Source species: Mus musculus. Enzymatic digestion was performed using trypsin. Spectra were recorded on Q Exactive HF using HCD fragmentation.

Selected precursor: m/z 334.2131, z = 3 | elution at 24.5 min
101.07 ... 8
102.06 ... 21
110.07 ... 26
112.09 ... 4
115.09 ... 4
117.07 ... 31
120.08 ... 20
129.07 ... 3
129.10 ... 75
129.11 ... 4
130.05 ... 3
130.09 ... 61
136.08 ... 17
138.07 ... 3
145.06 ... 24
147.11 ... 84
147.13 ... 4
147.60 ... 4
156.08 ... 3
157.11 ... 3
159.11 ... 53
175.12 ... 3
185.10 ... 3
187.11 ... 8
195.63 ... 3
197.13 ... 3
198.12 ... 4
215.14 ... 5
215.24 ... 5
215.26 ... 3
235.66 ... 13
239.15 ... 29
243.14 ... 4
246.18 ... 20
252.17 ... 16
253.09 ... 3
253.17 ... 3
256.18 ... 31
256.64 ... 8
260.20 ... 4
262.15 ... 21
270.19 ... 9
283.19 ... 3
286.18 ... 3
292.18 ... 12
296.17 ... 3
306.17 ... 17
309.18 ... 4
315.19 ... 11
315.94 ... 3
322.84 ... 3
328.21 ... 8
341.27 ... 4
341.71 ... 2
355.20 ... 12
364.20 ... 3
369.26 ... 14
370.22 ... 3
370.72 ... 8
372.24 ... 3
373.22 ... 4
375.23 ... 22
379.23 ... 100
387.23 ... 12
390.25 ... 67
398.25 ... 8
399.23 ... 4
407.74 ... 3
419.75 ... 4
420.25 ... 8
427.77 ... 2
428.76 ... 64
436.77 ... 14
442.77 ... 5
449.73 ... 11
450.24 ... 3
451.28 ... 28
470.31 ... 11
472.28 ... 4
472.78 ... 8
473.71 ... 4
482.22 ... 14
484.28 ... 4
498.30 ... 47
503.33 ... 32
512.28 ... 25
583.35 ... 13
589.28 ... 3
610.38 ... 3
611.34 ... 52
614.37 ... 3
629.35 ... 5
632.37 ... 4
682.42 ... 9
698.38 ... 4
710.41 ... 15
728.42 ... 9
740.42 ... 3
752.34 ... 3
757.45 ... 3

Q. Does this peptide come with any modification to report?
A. None.

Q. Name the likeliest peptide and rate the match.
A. VRIEISRK
Probability: 99%

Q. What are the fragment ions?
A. 102.06 = E immonium | 112.09 = R-NH3 immonium | 120.08 = b(2)-NH3 2+ | 129.10 = y(1)-H2O | 129.11 = R immonium | 130.09 = y(1)-NH3 | 147.11 = y(1) | 195.63 = y(3) 2+ | 239.15 = b(2)-NH3 | 252.17 = y(4) 2+ | 256.18 = b(2) | 328.21 = precursor-H2O 3+ | 341.27 = a(3) | 369.26 = b(3) | 372.24 = y(3)-H2O | 373.22 = y(3)-NH3 | 390.25 = y(3) | 399.23 = internal RIE | 427.77 = b(7) 2+ | 442.77 = y(7)-NH3 2+ | 451.28 = y(7) 2+ | 470.31 = a(4) | 498.30 = b(4) | 503.33 = y(4) | 614.37 = y(5)-H2O | 632.37 = y(5) | 728.42 = y(6)-NH3

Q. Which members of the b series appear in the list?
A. b2, b3, b4 and b7.